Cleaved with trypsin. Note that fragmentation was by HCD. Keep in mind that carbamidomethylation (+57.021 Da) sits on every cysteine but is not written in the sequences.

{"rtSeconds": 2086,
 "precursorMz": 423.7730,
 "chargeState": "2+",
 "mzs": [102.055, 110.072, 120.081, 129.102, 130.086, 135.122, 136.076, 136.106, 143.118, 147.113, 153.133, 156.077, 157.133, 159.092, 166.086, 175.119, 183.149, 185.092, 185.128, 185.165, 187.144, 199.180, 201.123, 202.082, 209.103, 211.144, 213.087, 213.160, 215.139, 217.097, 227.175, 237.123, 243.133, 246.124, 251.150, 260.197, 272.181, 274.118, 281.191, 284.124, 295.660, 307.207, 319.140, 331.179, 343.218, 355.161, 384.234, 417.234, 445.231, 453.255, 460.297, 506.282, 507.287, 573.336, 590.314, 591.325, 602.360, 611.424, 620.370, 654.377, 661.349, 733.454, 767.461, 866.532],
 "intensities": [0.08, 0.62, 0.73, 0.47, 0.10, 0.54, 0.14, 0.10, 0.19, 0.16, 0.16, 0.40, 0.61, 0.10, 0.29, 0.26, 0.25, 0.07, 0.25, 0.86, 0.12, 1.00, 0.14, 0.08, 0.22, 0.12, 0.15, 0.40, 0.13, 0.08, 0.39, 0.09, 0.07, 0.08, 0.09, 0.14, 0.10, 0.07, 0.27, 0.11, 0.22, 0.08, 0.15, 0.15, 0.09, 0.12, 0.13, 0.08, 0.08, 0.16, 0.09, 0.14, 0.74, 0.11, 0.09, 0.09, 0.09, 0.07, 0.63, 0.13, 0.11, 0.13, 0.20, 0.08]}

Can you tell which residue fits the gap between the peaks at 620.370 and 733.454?
Gap of 113.084 observed, consistent with residue mass 113.084 for leucine or isoleucine (L/I).

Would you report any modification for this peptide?
Yes. What should be reported: a heavy SILAC label on K8.

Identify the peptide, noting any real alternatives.
IILPEGAK[+6.0201]
Confidence in the match: confident, 99%

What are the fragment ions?
153.133 y1 +K[+6.0201], 281.191 y3 +GA, 507.287 y5 +PE, 620.370 y6 +L, 733.454 y7 +I, 227.175 b2 +II, 135.122 y1-H2O, 136.106 y1-NH3, 602.360 y6-H2O, 199.180 a2, 284.124 internal-PEG, 355.161 internal-PEGA, 102.055 imm E